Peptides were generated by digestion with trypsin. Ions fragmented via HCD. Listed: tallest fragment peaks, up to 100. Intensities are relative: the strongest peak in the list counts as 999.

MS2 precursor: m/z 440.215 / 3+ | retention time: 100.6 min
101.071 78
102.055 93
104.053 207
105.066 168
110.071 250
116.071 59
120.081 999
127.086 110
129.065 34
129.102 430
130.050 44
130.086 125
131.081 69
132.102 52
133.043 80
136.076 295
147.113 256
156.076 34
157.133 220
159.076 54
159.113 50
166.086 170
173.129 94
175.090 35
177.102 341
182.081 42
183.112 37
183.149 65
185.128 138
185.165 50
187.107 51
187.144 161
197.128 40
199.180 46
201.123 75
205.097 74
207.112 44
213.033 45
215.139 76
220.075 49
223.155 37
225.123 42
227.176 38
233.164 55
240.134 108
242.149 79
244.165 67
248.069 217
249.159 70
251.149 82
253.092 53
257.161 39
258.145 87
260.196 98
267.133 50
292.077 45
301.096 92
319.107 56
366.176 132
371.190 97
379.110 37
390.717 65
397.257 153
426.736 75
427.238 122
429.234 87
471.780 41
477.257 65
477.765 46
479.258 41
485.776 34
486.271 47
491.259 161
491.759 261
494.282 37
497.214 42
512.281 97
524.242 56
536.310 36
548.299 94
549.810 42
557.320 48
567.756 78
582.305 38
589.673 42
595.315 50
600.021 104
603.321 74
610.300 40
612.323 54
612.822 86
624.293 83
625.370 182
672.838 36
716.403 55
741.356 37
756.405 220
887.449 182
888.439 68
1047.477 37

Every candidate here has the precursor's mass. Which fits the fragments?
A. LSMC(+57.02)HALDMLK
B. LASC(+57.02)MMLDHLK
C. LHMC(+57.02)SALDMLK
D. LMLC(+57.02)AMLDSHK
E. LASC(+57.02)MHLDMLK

The peptide is LASC(+57.02)MMLDHLK (B).

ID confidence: firm, 99%
Fragment annotation: Imm-M (104.053), Imm-H (110.071), y1-H2O (129.102), y1-NH3 (130.086), Imm-C(cam) (133.043), y1 (147.113), a2 (157.133), b2 (185.128), a3 (244.165), y2 (260.196), int ASC(+57.02)-H2O (301.096), int ASC(+57.02) (319.107), int LDH (366.176), int SC(+57.02)M (379.110), y3 (397.257), int LDHL (479.258), int MLDH (497.214), y4 (512.281), y8++ (524.242), y9++ (567.756), y5 (625.370), y6 (756.405), y7 (887.449), y8 (1047.477)